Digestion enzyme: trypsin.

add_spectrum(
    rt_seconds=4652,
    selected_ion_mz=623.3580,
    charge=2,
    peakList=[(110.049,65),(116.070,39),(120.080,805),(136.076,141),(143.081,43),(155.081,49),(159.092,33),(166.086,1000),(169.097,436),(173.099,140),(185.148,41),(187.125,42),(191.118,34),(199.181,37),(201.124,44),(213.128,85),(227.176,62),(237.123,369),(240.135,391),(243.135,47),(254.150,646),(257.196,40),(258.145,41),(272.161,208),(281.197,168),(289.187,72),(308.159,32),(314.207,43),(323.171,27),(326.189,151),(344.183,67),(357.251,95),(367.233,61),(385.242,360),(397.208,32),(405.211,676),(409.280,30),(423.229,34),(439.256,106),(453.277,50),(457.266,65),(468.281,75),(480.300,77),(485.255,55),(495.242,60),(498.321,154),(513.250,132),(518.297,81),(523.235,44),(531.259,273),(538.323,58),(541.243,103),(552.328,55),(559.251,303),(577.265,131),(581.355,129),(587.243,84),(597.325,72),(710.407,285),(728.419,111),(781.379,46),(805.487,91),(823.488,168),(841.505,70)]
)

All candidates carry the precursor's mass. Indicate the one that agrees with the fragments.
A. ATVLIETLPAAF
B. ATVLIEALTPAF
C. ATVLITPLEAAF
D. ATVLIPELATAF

Option A: ATVLIETLPAAF.

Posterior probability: 99%
Labelled peaks: 166.09 (y1) | 120.08 (immonium F) | 405.21 (y4) | 254.15 (b3-H2O) | 169.10 (internal-PA) | 240.14 (internal-PAA) | 237.12 (y2) | 385.24 (b4) | 710.41 (b7-H2O) | 272.16 (b3) | 823.49 (b8-H2O) | 498.32 (b5) | 728.42 (b7) | 357.25 (a4) | 518.30 (y5) | 841.51 (b8) | 344.18 (internal-IET) | 457.27 (internal-LIET) | 227.18 (internal-LI) | 367.23 (b4-H2O) | 155.08 (b2-H2O) | 243.14 (internal-IE) | 201.12 (internal-TV) | 314.21 (internal-TVL) | 143.08 (internal-AA) | 199.18 (internal-LI-CO) | 308.16 (y3)